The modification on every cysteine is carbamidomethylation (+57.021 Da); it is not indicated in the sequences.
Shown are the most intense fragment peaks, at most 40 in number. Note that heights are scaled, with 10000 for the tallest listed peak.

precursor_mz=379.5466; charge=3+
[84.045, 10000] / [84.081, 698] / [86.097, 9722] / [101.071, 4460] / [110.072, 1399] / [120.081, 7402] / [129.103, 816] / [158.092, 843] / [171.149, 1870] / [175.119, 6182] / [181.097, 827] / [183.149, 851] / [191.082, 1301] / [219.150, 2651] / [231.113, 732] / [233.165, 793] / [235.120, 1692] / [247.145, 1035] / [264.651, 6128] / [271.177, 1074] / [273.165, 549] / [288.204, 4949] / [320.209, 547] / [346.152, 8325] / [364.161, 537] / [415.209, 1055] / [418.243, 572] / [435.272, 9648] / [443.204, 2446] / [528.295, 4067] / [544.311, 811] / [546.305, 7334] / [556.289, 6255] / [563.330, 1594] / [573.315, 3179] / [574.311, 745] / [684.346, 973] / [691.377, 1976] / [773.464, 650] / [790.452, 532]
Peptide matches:
- EPHPLQFLR | 99%
PTMs: none
Calculated mass: 1135.6138 Da
Matched intensity: 77%
Bond coverage: 6 of 8
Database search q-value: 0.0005
Protein: Elongator complex protein 6 (ELP6, Q0PNE2)
Protein positions: 100-108
Assignments: 175.119 y1, 288.204 y2, 435.272 y3, 563.330 y4, 773.464 y6, 364.161 b3, 231.113 b4(2+), 158.092 y1-NH3, 271.177 y2-NH3, 418.243 y3-NH3, 546.305 y4-NH3, 346.152 b3-H2O, 443.204 b4-H2O, 556.289 b5-H2O, 684.346 b6-H2O, 235.120 internal-PH, 573.315 internal-PHPLQ, 84.045 imm(E-H2O), 86.097 imm(L/I), 101.071 imm(Q), 110.072 imm(H), 120.081 imm(F)

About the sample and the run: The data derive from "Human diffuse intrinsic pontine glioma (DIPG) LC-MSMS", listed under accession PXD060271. The sample was taken from Homo sapiens. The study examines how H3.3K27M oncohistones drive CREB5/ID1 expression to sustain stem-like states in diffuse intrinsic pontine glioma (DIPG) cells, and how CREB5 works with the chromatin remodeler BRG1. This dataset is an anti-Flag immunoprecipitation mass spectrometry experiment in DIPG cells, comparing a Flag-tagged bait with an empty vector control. The digest was prepared with trypsin. Instrument: Q Exactive HF; fragmentation: HCD.